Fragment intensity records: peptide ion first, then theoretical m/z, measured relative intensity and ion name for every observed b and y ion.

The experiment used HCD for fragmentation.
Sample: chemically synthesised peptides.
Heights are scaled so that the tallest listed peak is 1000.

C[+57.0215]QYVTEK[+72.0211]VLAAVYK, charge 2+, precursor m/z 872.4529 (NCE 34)
147.113(1000) y1
1193.678(570) y10
480.282(354) y4
551.319(274) y5
310.176(232) y2
664.403(219) y6
1292.746(196) y11

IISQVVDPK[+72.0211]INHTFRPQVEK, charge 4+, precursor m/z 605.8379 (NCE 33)
833.457(1000) y13++
555.974(309) y13+++
940.505(278) y15++
890.971(255) y14++
990.039(196) y16++
227.175(192) b2
147.113(139) y1
1255.654(99) y10
1004.552(87) y8
684.873(69) y11++
784.931(66) y12++
1141.611(50) y9
1368.738(49) y11
600.335(45) y5
594.316(44) y14+++
903.505(42) y7
756.436(40) y6
628.331(39) y10++
442.266(29) b4
375.224(24) y3
276.155(21) y2
571.309(18) y9++
627.339(15) y15+++
314.207(14) b3

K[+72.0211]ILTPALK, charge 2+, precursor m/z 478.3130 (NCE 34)
428.287(1000) y4
642.419(679) y6
147.113(491) y1
314.207(234) b2
260.197(234) y2
529.334(224) y5
755.503(194) y7
331.234(77) y3
427.292(62) b3
528.339(59) b4
696.429(36) b6

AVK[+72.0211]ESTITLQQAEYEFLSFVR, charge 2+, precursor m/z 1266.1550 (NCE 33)
1730.875(1000) y14
1516.743(723) y12
371.229(651) b3
1260.626(626) y10
1388.684(480) y11
1060.546(417) y8
1629.827(412) y13
508.288(404) y4
500.271(385) b4
175.119(368) y1
768.440(321) y6
1189.589(266) y9
897.483(233) y7
1843.959(208) y15
621.372(160) y5
421.256(146) y3
274.187(113) y2
688.351(113) b6
587.304(91) b5
1945.007(84) y16
801.435(77) b7
171.113(72) b2

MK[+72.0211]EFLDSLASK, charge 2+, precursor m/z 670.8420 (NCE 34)
1009.520(1000) y9
880.477(695) y8
332.164(624) b2
461.206(383) b3
234.145(358) y2
147.113(334) y1
733.409(298) y7
305.182(279) y3
505.298(258) y5
620.325(219) y6
1209.636(152) y10
418.266(149) y4
605.322(76) y10++
462.213(54) b7++
361.183(50) b5++

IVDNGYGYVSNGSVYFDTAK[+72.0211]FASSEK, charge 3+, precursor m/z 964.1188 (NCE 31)
450.219(1000) y4
668.325(950) y6
147.113(700) y1
521.257(677) y5
1155.553(617) y10
868.441(612) y7
363.187(566) y3
1465.685(484) y12
1302.621(390) y11
213.160(386) b2
939.478(367) y8
1040.526(359) y9
470.243(327) y8++
662.314(310) b6
442.230(258) b4
826.396(239) y14++
882.399(209) b8
719.336(152) b7
1282.085(147) y23++
499.251(137) b5
1068.500(134) b10
981.468(114) b9
1264.584(113) b23++
276.155(78) y2
328.187(76) b3
434.724(38) y7++
1239.564(25) b12
1326.596(24) b13
782.880(24) y13++
1564.753(10) y13

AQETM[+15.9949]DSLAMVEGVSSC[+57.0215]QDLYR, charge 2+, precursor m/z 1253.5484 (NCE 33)
175.119(1000) y1
451.266(422) y3
200.103(231) b2
566.293(147) y4
577.229(121) b5

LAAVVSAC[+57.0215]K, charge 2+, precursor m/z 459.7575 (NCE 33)
185.128(1000) b2
564.281(938) y5
734.387(799) y7
465.213(791) y4
307.143(626) y2
256.166(502) b3
663.349(406) y6
805.424(397) y8
378.181(308) y3
147.113(101) y1
355.234(77) b4
282.644(19) y5++

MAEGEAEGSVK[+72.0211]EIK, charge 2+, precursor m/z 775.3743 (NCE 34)
832.477(1000) y7
1032.557(970) y9
203.085(693) b2
1218.621(674) y11
961.520(558) y8
589.356(482) y4
147.113(427) y1
260.197(349) y2
1347.664(322) y12
332.127(229) b3
389.239(182) y3
1161.600(175) y10
688.424(130) y5
518.192(123) b5
389.149(107) b4
1418.701(76) y13

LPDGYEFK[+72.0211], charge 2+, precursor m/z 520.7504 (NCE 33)
464.208(1000) y7++
830.357(773) y6
927.409(438) y7
715.330(363) y5
211.144(100) b2
495.245(96) y3
658.308(46) y4
326.171(16) b3
546.256(11) b5

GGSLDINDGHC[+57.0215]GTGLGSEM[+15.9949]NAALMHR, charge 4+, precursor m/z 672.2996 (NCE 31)
627.340(1000) y5
202.082(562) b3
556.302(549) y4
175.119(515) y1
443.218(453) y3
312.178(414) y2
812.420(414) y7
698.377(321) y6
480.231(201) y8++
115.050(170) b2
616.779(167) y11++
430.193(135) b5
959.455(133) y8
314.173(115) y5++
701.832(106) y13++
315.166(85) b4
791.344(84) y22+++
406.713(82) y7++
829.369(78) b9
1088.498(61) y9
1232.551(59) y11
588.268(57) y10++
780.867(56) y15++
799.847(55) b17++
544.752(54) y9++
957.922(45) y18++
642.767(43) b13++
543.277(37) b6
657.320(36) b7
278.655(36) y4++
671.278(33) b14++
937.886(27) b19++
1341.549(25) b14
592.243(23) b12++
756.331(23) b16++
349.692(21) y6++
156.593(19) y2++
1175.530(15) y10
715.307(13) y20+++
877.057(13) y25+++
1402.657(13) y13
994.907(11) b20++
1243.054(10) y23++
638.950(10) y18+++
222.113(10) y3++
1560.726(9) y15
563.733(7) b11++
619.943(7) y17+++
1186.512(6) y22++
752.356(6) y14++
829.039(2) y23+++
1188.007(2) b24++